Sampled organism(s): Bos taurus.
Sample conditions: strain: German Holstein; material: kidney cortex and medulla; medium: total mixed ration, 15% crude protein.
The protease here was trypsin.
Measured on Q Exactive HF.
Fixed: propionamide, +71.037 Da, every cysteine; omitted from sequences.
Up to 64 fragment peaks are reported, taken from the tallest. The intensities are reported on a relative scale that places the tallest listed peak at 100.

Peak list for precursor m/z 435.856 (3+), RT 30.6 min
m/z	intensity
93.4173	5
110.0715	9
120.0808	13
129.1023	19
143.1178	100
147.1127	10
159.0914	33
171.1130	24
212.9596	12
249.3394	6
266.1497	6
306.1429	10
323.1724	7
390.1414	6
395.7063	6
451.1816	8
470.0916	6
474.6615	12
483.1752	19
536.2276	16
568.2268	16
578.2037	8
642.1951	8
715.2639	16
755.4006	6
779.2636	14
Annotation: 779.2636: y6, 483.1752: y7++, 568.2268: y9++, 171.1130: b2, 143.1178: a2, 110.0715: H immonium, 159.0914: W immonium
Peptide: AVGIWHCGSCM [80%]; alternatively other [20%]
Neutral mass: 1304.546 Da